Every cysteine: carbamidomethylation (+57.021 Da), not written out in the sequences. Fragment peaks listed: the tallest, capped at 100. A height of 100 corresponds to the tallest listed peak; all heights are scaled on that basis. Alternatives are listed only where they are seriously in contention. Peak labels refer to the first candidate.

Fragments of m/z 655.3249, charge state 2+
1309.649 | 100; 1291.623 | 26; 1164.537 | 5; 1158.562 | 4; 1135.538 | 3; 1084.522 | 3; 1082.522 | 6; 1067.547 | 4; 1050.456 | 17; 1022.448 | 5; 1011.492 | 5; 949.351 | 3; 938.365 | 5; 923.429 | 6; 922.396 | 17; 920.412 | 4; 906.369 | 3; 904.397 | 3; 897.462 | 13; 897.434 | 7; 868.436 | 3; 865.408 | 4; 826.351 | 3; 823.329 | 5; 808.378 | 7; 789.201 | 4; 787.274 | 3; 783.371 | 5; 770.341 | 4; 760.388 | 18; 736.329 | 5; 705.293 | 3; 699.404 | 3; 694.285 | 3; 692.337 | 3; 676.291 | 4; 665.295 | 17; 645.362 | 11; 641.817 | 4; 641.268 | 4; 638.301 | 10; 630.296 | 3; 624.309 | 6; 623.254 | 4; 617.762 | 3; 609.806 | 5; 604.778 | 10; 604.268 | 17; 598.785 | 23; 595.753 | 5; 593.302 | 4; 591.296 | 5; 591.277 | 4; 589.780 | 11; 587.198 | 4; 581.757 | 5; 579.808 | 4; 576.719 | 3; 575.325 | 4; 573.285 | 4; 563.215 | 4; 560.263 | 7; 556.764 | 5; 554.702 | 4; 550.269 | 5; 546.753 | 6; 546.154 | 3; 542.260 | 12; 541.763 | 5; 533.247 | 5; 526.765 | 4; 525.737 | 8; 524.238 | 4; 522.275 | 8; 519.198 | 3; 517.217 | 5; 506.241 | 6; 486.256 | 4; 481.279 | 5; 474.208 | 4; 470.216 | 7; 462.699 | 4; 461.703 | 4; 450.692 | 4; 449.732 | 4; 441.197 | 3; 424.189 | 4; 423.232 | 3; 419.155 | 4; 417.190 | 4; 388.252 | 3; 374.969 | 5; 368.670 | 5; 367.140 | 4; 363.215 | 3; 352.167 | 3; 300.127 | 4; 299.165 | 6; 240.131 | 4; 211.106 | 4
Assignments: y3 (388.252), y6 (645.362), y7 (760.388), y8 (897.434), y9 (1011.492), y9++ (506.241), y10 (1082.522), y10++ (541.763), y11++ (598.785), b5 (550.269), b6 (665.295), b7 (736.329), b7++ (368.670), b9 (922.396), b9++ (461.703), b10 (1050.456), b10++ (525.737), y4-NH3 (486.256), y11-H2O++ (589.780), b2-NH3 (211.106), b5-NH3 (533.247), b9-H2O (904.397), b10-NH3++ (517.217), a5 (522.275), prec (1309.649), int(NAN) (300.127)
Ranked matches:
1. INANHDAADQLK | 99%
Modified residues: none
Error: -5.3 ppm
Intensity explained: 45%
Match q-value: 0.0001
Order not fixed by the main ion series: A8-D9, L11-K12

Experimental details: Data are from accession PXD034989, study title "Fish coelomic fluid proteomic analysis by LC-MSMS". Proteolysis: trypsin. The spectra were recorded on timsTOF Pro.